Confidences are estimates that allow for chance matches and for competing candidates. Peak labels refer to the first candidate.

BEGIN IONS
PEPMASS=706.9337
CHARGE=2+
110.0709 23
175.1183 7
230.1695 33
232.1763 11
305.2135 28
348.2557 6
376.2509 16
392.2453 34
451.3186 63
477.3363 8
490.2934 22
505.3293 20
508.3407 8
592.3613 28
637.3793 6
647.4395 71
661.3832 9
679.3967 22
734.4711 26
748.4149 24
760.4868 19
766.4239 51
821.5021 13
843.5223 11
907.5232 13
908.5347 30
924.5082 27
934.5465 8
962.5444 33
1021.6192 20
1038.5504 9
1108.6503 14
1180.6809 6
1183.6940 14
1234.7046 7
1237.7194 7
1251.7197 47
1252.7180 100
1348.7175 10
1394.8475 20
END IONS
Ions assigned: whole tag = 305.2135, b1 = 392.2453, y1 = 451.3186, a2 = 477.3363, b2 = 505.3293, b3 = 592.3613, y3 = 647.4395, b4-H2O = 661.3832, b4 = 679.3967, y4 = 734.4711, b5-H2O = 748.4149, b5 = 766.4239, y5 = 821.5021, y6 = 908.5347, a7 = 934.5465, b7 = 962.5444, y7 = 1021.6192
Ranked matches:
1. [+304.2071]-SLSSSPVK[+304.2071], confident, 99%
PTMs: a TMTpro tag on the N-terminus and a TMTpro tag on K8; Chemical formula: C50[13C]14H111N11[15N]4O19; Bond coverage: 6 of 7; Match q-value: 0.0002; Organism: Mus musculus; Order not fixed by the main ion series: P6-V7

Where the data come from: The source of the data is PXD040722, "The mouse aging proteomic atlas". The sample is from Mus musculus. Recorded for this sample: strain: C57BL/6J; genotype: wild type; mixed in run: ages 6, 15, 24 and 30 months. Proteolysis: trypsin. Acquisition was done on Orbitrap Fusion Lumos.